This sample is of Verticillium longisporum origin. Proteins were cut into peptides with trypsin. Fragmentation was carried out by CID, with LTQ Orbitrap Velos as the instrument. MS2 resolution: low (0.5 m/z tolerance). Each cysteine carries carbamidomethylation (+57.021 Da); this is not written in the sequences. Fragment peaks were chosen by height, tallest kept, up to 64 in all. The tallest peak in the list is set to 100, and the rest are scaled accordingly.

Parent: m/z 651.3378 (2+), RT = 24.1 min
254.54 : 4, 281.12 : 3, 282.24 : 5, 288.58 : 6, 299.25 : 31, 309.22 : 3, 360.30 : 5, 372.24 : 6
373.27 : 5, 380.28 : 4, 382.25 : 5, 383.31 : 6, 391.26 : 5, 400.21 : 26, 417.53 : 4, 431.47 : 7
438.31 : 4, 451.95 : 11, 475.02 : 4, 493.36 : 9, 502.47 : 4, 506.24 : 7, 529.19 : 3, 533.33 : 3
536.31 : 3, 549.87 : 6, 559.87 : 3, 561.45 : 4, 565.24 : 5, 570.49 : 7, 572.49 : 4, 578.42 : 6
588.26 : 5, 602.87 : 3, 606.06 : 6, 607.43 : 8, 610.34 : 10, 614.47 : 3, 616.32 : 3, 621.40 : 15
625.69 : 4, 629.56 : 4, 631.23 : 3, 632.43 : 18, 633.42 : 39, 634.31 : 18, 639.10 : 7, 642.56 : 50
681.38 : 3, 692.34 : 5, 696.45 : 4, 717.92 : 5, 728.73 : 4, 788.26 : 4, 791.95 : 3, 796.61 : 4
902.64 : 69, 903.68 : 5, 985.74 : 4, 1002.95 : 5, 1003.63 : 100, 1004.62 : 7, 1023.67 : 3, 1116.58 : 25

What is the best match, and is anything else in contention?
NAITPIADSTGNK - 99%

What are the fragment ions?
y5	506.24
y6	621.40
y7	692.34
y9	902.64
y9²⁺	451.95
y10	1003.63
y11	1116.58
b3	299.25
b4	400.21
b6	610.34
b7	681.38
y10-H2O²⁺	493.36
b3-H2O	281.12
b3-NH3	282.24
b4-H2O	382.25
b4-NH3	383.31
a4	372.24
parent-H2O²⁺	642.56
y9 iso1	903.68
y10 iso1	1004.62

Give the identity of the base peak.
m/z: 1003.63 | Ion: y10 | Description: the last 10 residues (TPIADSTGNK), charge 1+